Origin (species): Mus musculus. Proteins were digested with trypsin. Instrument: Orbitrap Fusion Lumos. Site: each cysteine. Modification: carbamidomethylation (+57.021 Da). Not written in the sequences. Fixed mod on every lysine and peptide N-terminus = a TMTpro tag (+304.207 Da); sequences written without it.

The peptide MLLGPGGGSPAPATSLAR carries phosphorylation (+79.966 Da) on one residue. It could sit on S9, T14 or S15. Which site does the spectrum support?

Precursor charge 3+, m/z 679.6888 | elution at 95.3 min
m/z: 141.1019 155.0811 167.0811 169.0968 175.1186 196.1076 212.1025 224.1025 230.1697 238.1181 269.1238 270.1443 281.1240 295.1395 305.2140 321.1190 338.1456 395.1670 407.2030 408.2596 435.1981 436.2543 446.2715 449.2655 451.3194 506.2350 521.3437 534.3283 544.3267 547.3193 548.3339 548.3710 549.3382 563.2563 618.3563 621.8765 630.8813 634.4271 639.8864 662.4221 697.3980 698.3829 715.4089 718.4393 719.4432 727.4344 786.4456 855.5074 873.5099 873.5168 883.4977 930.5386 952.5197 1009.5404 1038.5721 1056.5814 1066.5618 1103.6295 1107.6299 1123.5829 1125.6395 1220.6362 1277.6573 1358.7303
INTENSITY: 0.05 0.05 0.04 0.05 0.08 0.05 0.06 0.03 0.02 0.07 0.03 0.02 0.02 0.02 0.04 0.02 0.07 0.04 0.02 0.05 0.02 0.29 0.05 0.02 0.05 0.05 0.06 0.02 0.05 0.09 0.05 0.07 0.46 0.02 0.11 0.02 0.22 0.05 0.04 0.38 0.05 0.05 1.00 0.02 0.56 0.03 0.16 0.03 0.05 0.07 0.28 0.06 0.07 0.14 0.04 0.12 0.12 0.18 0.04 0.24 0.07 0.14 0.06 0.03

Modified at S9: MLLGPGGGS[+79.9663]PAPATSLAR. S9 fits y_7 at 715.4089, y_8 at 786.4456 and y_9 at 883.4977; the alternative, T14, fails to. y_7 at 715.4089, y_8 at 786.4456 and y_9 at 883.4977 can be explained by S9 but not by S15.

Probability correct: 99%
Fragment ions: y_1 = 175.12 | y_4 = 446.27 | y_5 = 547.32 | y_6 = 618.36 | y_7 = 715.41 | y_8 = 786.45 | y_9 = 883.50 | b_1 = 436.25 | b_2 = 549.34 | b_3 = 662.42 | b_4 = 719.44 | b_6 = 873.52 | b_7 = 930.54 | y_7-H2O = 697.40 | y_7-NH3 = 698.38 | y_10-H3PO4 = 952.52 | y_11-H3PO4 = 1009.54 | y_12-H3PO4 = 1066.56 | y_13-H3PO4 = 1123.58 | y_14-H3PO4 = 1220.64 | y_15-H3PO4 = 1277.66 | b_6-H2O = 855.51 | b_9-H3PO4 = 1056.58 | a_1 = 408.26 | a_2 = 521.34 | a_3 = 634.43 | internal PA-CO = 141.10 | internal GP = 155.08 | internal PA = 169.10 | internal GPG = 212.10 | internal GPGG = 269.12 | internal PAT = 270.14 | whole tag = 305.21